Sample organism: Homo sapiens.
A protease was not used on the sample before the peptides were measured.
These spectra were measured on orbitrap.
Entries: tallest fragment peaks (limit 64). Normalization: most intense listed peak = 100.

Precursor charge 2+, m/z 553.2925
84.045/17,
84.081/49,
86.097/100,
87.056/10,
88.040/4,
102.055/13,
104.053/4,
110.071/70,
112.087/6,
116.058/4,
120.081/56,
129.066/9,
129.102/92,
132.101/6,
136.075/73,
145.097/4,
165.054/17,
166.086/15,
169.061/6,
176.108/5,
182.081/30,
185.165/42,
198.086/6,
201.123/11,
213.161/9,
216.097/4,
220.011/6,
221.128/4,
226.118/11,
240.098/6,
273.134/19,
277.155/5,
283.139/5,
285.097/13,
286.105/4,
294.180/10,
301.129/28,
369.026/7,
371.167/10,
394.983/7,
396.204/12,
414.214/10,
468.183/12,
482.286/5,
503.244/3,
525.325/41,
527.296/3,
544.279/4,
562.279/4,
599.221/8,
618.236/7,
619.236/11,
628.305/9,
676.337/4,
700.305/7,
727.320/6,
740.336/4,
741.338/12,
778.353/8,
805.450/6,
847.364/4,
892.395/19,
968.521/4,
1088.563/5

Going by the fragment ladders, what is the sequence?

With a charge of 2+, the precursor at m/z 553.2925 amounts to 1104.570 Da as a neutral molecule.

Here is the y series, read from the C-terminus and starting from water plus a proton (19.018):
y1 166.086: +147.068 = F
y2 294.180: +128.094 = K
y ion 805.450: +511.270 = a gap of unknown composition
y ion 968.521: +163.071 = Y
MH+ exceeds the last y ion by 137.06, corresponding to H

b ladder, read from the N-terminal end, beginning with a proton (1.007):
b2 301.129: +300.122 = a gap, perhaps H + Y, or N + W
b3 414.214: +113.085 = L/I
b4 527.296: +113.082 = L/I

b 527.296 plus y 294.180 differs from the neutral mass plus two protons by 285.11 = a gap of unknown composition

Partial sequence: HYLL[285.11]KF. I and L are not distinguished.

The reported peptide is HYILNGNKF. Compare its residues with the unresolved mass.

285.11 Da is NGN, whose residues add up to 285.107.
Whole peptide: calculated 1104.572 Da, measured 1104.570.

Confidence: near certain, 99%
Peak annotations:
m/z 84.081: imm. K-17
m/z 86.097: imm. L/I
m/z 87.056: imm. N
m/z 110.071: imm. H
m/z 120.081: imm. F
m/z 136.075: imm. Y
m/z 166.086: y1
m/z 273.134: a2
m/z 277.155: y2-17
m/z 294.180: y2
m/z 301.129: b2
m/z 396.204: b3-18
m/z 414.214: b3
m/z 527.296: b4
m/z 805.450: y7
m/z 968.521: y8